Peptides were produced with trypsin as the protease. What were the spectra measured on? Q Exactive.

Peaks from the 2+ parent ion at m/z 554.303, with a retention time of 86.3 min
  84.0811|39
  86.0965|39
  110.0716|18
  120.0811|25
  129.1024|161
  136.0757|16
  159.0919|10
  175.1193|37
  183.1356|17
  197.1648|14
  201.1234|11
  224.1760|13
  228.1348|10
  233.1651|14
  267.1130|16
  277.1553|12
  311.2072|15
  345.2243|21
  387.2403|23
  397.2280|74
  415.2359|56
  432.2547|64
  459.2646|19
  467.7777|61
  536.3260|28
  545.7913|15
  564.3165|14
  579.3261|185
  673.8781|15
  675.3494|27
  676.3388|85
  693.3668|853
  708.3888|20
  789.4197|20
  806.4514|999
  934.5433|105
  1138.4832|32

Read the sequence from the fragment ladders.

Given a precursor m/z of 554.303 and a charge of 2+, the neutral mass equals 1106.591 Da.

y-ion series, C-terminus onward, starting at 19.018 (water plus a proton):
y1 175.1193: +156.1015 = R
y3 345.2243: +170.1050 = a gap consistent with A + V, or G + L/I
y4 432.2547: +87.0304 = S
y5 579.3261: +147.0714 = F
y6 693.3668: +114.0407 = N
y7 806.4514: +113.0846 = L/I
y8 934.5433: +128.0919 = K
Subtracting the last y ion from MH+: 173.06 = M with the terminal +42.01

From a start of one proton (1.007), the b ions read from the N-terminal end:
b(n) 415.2359: +414.2286 = a gap, left open
b(n) 676.3388: +261.1029 = a gap consistent with F + N

That gives [Acetyl]-MKLNFS(170.1050 Da)R; these steps do not settle the rest. Read L as L or I.

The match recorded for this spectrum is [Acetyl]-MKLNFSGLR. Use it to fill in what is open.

GL accounts for the 170.1050 gap (calc. 170.106).
Total: 1106.591 Da calculated, 1106.591 Da from the precursor.

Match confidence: 0.99
Marked peaks:
| m/z | ion |
|---|---|
| 84.0811 | K-NH3 immonium |
| 86.0965 | L/I immonium |
| 120.0811 | F immonium |
| 175.1193 | y1 |
| 228.1348 | int LN |
| 345.2243 | y3 |
| 387.2403 | a3 |
| 397.2280 | b3-H2O |
| 415.2359 | b3 |
| 432.2547 | y4 |
| 459.2646 | y8-NH3(2+) |
| 467.7777 | y8(2+) |
| 545.7913 | parent-NH3(2+) |
| 579.3261 | y5 |
| 675.3494 | y6-H2O |
| 676.3388 | b5 |
| 693.3668 | y6 |
| 789.4197 | y7-NH3 |
| 806.4514 | y7 |
| 934.5433 | y8 |